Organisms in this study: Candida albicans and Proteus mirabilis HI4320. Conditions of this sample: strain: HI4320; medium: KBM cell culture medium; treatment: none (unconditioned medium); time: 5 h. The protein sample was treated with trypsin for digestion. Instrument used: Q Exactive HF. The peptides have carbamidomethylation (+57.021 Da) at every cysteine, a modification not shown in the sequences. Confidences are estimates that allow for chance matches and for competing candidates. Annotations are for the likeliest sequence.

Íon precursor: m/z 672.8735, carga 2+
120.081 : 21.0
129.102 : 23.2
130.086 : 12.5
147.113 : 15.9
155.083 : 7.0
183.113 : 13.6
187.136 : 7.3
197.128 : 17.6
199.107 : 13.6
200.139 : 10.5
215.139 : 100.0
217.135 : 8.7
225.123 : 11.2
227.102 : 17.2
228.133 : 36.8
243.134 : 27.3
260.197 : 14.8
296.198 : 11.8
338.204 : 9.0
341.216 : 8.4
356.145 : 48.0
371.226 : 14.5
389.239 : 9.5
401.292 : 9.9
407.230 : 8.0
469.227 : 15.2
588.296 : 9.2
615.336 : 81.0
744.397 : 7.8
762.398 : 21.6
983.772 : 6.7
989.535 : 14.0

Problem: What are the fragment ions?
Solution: 120.081 -> F immonium | 129.102 -> y1-18 | 130.086 -> y1-17 | 147.113 -> y1 | 199.107 -> internal PE-28 | 200.139 -> internal LN-28 | 215.139 -> a2 | 225.123 -> b2-18 | 227.102 -> internal PE | 228.133 -> internal LN | 243.134 -> b2 | 260.197 -> y2 | 338.204 -> b3-18 | 341.216 -> internal LLN | 356.145 -> internal PEE | 371.226 -> y3-18 | 389.239 -> y3 | 469.227 -> internal PEEL | 615.336 -> y5 | 744.397 -> y6-18 | 762.398 -> y6 | 989.535 -> y8

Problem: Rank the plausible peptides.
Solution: ELLNLFPEELK 0.99

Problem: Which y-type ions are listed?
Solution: y1, y2, y3, y5, y6 and y8.

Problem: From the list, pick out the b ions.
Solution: b2.

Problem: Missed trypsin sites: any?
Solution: No missed cleavages.

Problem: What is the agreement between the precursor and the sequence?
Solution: Calculation gives m/z 672.8741, hence an error of -0.9 ppm.